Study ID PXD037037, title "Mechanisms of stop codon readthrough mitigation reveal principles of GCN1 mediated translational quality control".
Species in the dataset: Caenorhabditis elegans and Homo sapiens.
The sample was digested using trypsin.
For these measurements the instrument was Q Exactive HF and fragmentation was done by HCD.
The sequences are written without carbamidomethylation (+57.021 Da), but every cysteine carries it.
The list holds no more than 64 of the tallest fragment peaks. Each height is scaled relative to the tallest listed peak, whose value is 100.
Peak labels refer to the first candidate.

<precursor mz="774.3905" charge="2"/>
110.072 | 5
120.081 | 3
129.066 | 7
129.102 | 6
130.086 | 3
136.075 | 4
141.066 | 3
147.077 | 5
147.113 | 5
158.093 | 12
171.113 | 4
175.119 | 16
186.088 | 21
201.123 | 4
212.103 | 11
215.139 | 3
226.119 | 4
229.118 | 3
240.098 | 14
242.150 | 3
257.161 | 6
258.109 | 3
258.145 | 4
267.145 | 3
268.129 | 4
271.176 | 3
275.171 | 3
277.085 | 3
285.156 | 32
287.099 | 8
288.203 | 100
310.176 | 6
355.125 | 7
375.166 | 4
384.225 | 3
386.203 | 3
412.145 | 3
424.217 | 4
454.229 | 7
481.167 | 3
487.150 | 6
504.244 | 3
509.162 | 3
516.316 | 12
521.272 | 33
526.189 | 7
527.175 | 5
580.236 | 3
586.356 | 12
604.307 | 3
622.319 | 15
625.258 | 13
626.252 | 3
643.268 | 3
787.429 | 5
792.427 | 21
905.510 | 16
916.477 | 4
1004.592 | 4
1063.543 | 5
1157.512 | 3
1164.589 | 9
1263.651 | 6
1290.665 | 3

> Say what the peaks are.
521.272	y4
792.427	y7
905.510	y8
622.319	y5
240.098	b2-H2O
625.258	b6-H2O
287.099	int DGN
526.189	b5-H2O
355.125	b3-H2O
310.176	y2
129.102	y1-H2O
147.113	y1
527.175	b5-NH3
375.166	int PNY
136.075	immonium Y
424.217	y3
504.244	y4-NH3
258.109	b2
130.086	y1-NH3
643.268	b6
604.307	y5-H2O
1290.665	y12
412.145	b4-H2O

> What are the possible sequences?
EQDGNVIGITPNYK
Estimated confidence: 0.99
Next best: nothing close
Another precursor seems to contribute: NAVVTFESNPTIQK (2+, m/z 774.41): b2 186.088, y2 275.171, b3 285.156, b4 384.225, y5 586.356, y7 787.429, y8 916.477, y9 1063.543, y10 1164.589, y11 1263.651